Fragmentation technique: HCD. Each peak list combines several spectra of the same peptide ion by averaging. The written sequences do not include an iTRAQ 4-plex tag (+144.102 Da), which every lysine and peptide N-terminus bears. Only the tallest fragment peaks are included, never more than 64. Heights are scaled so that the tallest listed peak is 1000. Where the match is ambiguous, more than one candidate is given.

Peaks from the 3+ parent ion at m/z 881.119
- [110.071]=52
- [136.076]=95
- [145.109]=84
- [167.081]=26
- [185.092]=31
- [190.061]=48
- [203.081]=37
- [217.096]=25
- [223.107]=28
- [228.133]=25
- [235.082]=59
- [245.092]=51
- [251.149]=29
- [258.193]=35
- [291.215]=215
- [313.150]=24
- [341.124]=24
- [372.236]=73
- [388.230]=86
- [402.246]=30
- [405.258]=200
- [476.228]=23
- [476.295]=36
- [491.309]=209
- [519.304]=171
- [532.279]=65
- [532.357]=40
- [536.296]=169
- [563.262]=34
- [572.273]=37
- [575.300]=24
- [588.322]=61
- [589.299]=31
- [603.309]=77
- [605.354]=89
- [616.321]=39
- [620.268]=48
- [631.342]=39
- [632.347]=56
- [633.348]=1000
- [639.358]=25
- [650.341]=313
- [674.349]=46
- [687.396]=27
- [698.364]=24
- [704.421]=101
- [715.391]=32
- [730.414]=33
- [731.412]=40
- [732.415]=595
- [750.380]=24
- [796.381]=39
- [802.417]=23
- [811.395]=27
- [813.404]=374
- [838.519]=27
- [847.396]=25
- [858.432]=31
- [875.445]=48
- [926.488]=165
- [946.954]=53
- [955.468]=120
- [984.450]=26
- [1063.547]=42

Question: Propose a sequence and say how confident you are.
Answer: LNFNVPSQSYGINHLYNMNK [confident]

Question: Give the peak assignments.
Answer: 110.071 -> Imm-H, 136.076 -> Imm-Y, 145.109 -> whole tag, 167.081 -> int. PS-H2O, 185.092 -> int. PS, 228.133 -> int. IN, 251.149 -> int. HL, 258.193 -> b1, 291.215 -> y1, 313.150 -> int. PSQ, 372.236 -> b2, 388.230 -> y2-NH3, 405.258 -> y2, 491.309 -> a3, 519.304 -> b3, 532.279 -> y7^2+, 536.296 -> y3, 589.299 -> y8^2+, 605.354 -> a4, 616.321 -> b4-NH3, 620.268 -> int. PSQSYG, 633.348 -> b4, 650.341 -> y4, 674.349 -> y10^2+, 704.421 -> a5, 715.391 -> b5-NH3, 732.415 -> b5, 796.381 -> y5-NH3, 813.404 -> y5, 858.432 -> b14^2+, 875.445 -> prec-NH3^3+, 926.488 -> y6, 946.954 -> y15-NH3^2+, 955.468 -> y15^2+, 1063.547 -> y7